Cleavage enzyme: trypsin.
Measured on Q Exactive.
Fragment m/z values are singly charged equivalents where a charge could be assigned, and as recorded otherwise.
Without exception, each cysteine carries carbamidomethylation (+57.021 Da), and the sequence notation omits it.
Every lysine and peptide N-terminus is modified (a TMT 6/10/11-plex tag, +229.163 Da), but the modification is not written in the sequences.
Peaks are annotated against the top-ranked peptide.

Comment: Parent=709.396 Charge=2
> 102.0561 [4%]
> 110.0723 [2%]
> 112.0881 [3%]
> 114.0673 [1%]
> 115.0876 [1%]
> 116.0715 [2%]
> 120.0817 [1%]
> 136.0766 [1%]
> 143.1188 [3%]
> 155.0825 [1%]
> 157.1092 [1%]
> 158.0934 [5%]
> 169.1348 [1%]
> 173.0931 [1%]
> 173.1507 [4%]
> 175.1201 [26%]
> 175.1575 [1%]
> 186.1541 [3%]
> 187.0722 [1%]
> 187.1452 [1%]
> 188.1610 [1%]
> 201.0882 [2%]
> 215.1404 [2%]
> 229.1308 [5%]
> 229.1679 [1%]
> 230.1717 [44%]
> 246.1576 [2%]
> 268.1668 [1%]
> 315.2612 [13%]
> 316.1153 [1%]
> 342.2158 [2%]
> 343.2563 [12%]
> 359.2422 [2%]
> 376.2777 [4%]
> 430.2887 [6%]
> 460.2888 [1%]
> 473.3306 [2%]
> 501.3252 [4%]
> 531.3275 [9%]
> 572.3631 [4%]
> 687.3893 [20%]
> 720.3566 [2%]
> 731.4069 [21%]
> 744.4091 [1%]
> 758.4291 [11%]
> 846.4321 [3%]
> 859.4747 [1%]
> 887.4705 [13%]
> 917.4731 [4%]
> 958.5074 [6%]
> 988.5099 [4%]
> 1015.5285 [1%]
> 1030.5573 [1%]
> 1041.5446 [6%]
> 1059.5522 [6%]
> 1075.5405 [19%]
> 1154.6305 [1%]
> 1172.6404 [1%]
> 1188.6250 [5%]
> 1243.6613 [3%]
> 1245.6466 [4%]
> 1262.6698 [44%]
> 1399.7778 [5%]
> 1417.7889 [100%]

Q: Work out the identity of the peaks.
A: 102.0561 is E immonium; 112.0881 is R-17 immonium; 155.0825 is int. AT-18; 157.1092 is y1-18; 158.0934 is y1-17; 173.0931 is int. AT; 175.1201 is y1; 187.0722 is int. AD; 187.1452 is int. TL-28; 201.0882 is int. AE; 215.1404 is int. TL; 229.1308 is y2-17; 230.1717 is cleaved tag; 246.1576 is y2; 315.2612 is a1; 316.1153 is int. DAE; 342.2158 is y3-17; 343.2563 is b1; 359.2422 is y3; 430.2887 is b2; 460.2888 is y4; 473.3306 is a3; 501.3252 is b3; 531.3275 is y5; 572.3631 is b4; 687.3893 is b5; 731.4069 is y7; 758.4291 is b6; 846.4321 is y8; 859.4747 is a7; 887.4705 is b7; 917.4731 is y9; 958.5074 is b8; 988.5099 is y10; 1041.5446 is b9-18; 1059.5522 is b9; 1075.5405 is y11; 1154.6305 is b10-18; 1172.6404 is b10; 1417.7889 is p

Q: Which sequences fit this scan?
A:
1. ISAADAEATLAR, 0.99

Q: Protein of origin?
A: 3-hydroxyacyl-CoA dehydrogenase (paaH2, Q0KCM8), residues 62 to 73.